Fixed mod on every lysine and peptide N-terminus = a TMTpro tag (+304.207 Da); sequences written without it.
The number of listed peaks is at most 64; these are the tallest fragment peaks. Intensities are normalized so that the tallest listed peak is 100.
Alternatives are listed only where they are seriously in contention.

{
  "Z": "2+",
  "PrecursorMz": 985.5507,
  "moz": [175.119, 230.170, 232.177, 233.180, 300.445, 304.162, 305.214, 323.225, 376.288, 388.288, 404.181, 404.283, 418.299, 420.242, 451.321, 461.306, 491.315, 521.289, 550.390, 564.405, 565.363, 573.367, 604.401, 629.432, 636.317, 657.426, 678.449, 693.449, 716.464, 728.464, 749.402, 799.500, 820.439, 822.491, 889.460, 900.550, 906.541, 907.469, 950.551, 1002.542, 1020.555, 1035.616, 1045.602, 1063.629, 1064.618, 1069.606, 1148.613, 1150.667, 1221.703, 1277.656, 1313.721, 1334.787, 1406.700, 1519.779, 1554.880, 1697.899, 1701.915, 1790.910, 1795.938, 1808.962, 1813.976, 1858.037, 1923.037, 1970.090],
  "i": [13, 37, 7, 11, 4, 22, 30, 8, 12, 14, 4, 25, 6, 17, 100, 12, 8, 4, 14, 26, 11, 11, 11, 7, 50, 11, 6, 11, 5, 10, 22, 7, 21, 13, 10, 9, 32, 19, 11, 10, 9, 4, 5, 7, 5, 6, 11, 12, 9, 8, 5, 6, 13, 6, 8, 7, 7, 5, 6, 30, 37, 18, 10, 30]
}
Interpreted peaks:
  451.321 y1
  564.405 y2
  693.449 y3
  822.491 y4
  950.551 y5
  1063.629 y6
  1150.667 y7
  1221.703 y8
  1334.787 y9
  420.242 b1
  521.289 b2
  636.317 b3
  749.402 b4
  820.439 b5
  907.469 b6
  1020.555 b7
  1148.613 b8
  1277.656 b9
  1406.700 b10
  1519.779 b11
  889.460 b6-H2O
  1002.542 b7-H2O
  1970.090 precursor
  305.214 whole tag
Best hit: DTDIASLQEELK (0.99)
Elemental formula: C73[13C]14H146N16[15N]4O30; Monoisotopic mass: 1969.0865 Da; Error: +0.2 ppm; Matched intensity: 49%; Cleavages seen: 11 of 11; Protein: Sarcolemmal membrane-associated protein (SLMAP, Q14BN4); Taxon: Homo sapiens

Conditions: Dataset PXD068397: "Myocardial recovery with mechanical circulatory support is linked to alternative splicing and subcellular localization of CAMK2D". Species sampled: Homo sapiens. Enzyme used for proteolysis: trypsin. Instrument used: Q Exactive HF-X. Processing: isotope clusters collapsed and converted to charge 1; other peaks left as measured.